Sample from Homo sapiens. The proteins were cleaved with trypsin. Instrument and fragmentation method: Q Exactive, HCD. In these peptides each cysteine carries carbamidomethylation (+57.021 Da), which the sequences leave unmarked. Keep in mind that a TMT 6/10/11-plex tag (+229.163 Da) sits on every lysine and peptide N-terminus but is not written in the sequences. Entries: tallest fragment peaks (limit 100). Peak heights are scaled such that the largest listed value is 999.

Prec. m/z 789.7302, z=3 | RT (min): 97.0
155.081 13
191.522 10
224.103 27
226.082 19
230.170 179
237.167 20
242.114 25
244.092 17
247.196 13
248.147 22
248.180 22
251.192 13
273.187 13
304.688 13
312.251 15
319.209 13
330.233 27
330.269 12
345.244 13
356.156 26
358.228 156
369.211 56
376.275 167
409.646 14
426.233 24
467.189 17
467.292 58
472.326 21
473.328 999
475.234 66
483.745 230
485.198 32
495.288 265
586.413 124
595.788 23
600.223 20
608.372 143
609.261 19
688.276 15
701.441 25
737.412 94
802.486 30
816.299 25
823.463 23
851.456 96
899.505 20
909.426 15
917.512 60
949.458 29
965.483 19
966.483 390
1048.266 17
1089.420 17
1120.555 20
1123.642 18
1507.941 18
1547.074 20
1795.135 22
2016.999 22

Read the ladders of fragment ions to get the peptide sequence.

Charge 3+ and m/z 789.7302 put the neutral mass of the precursor at 2366.169 Da.

The y series goes from the C-terminus, and its starting value is water plus a proton (19.018):
y1 376.275: +357.257 = K(+229.16)
y2 473.328: +97.053 = P
y3 586.413: +113.085 = L/I
y4 701.441: +115.028 = D
y5 802.486: +101.045 = T
y6 917.512: +115.026 = D
Spacing between the final y ion and MH+: 1449.66 = a stretch that the mass alone does not identify

b series, N-terminal end first, starting from the mass of a proton (1.007):
b1 358.228: +357.221 = Q with the terminal +229.16
b2 495.288: +137.060 = H
b3 608.372: +113.084 = L/I
b4 737.412: +129.040 = E
b5 851.456: +114.044 = N
b6 966.483: +115.027 = D
b8 1120.555: +154.072 = a gap, perhaps G + P

Joining the ladders at b 1120.555 and y 917.512: 330.12 = a stretch that the mass alone does not identify

Partial sequence: QHLEND<154.072><330.12>DTDLPK. L = Leu or Ile.

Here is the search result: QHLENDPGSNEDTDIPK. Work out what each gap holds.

- PG: calculated 154.074, observed 154.072
- SNE: calculated 330.118, observed 330.12
Calculated mass 2366.176 Da; observed 2366.169 Da.

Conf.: firm
Labelled peaks: {"y2": 473.328, "b6": 966.483, "b2": 495.288, "b6++": 483.745, "cleaved tag": 230.170, "y1": 376.275, "b1": 358.228, "b3": 608.372, "y3": 586.413, "b5": 851.456, "b4": 737.412, "b6-NH3++": 475.234, "y6": 917.512, "a2": 467.292, "b4++": 369.211, "int. PGSNE": 485.198, "y5": 802.486, "b6-NH3": 949.458, "int. PGS-H2O": 224.103, "a1": 330.233, "int. PGSN": 356.156, "y4": 701.441, "int. PGS": 242.114, "b5++": 426.233, "a5": 823.463, "b9-NH3++": 595.788, "b2++": 248.147, "y6-H2O": 899.505, "y2++": 237.167, "b8": 1120.555, "int. PGSNED": 600.223, "int. EN-H2O": 226.082, "int. EN": 244.092, "int. PG": 155.081, "b3++": 304.688}